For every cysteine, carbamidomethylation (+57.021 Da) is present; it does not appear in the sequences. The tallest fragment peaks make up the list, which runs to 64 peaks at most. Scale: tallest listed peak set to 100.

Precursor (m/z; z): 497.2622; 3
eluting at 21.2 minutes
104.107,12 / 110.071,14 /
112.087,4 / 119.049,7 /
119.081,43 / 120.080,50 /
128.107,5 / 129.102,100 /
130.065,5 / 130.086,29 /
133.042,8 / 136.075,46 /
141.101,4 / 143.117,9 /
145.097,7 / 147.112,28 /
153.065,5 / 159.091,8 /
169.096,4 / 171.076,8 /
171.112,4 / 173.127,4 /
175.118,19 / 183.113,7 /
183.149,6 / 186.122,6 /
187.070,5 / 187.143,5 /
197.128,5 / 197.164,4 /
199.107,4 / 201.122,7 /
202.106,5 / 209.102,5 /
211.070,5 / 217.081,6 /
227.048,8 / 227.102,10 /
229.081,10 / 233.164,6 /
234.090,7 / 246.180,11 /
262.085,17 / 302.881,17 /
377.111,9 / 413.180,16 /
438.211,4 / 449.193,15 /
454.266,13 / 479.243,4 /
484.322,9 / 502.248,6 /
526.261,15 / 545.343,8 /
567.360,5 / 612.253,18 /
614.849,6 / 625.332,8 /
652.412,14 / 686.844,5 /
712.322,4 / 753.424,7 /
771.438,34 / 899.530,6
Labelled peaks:
147.112	y(1) +K
246.180	y(2) +V
545.343	y(4) +WL
771.438	y(6) +PE
899.530	y(7) +K
614.849	y(10)++ +TDI
262.085	b(2) +TC
129.102	y(1)-H2O
130.086	y(1)-NH3
753.424	y(6)-H2O
234.090	a(2)
377.111	int. CTD
413.180	int. PEW
454.266	int. DIKP
526.261	int. PEWL
625.332	int. PEWLV
133.042	immonium C(cam)
159.091	immonium W
Candidate: TCTDIKPEWLVK
Posterior probability: 99%
Mass error: +0.1 ppm; From protein: ATP-dependent RNA helicase DHX15 (Dhx15, O35286); Taxon: Mus musculus; Neutral mass: 1488.765 Da

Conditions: organism=Mus musculus. Sample conditions: genotype: wild type; treatment: anti-MCCA antibody pull-down. Digestion: trypsin. MS/MS on Q Exactive, fragmentation by HCD.